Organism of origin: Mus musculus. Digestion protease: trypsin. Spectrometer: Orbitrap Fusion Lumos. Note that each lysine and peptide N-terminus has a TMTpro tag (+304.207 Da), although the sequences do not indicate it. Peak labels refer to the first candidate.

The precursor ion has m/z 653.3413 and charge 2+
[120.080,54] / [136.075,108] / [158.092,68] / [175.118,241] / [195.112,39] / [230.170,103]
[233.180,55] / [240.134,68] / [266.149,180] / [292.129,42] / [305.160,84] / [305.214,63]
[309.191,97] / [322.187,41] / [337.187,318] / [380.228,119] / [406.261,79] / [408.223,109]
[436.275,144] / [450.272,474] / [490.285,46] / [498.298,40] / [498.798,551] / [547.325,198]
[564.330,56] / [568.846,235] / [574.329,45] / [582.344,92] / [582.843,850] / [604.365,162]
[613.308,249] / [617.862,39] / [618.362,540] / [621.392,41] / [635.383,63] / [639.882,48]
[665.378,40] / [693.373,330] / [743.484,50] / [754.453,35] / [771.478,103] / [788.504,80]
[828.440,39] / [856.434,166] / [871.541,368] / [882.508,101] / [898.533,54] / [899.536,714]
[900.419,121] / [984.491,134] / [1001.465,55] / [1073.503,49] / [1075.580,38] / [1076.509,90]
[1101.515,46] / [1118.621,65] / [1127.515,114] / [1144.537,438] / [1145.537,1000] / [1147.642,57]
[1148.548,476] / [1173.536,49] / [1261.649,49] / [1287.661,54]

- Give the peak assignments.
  [(175.12, "y1"), (322.19, "y2"), (613.31, "y4"), (900.42, "y7"), (406.26, "b1"), (564.33, "b3"), (693.37, "b4"), (856.43, "b5"), (984.49, "b6"), (158.09, "y1-NH3"), (305.16, "y2-NH3"), (665.38, "a4"), (828.44, "a5"), (120.08, "imm(F)"), (136.08, "imm(Y)"), (305.21, "intact tag")]

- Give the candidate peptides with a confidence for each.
  #1 TGTEYQFR (near certain, 99%)

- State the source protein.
  Titin (Ttn, A2ASS6), residues 25178 to 25185.

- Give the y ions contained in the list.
  y1, y2, y4 and y7.

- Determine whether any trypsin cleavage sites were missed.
  None.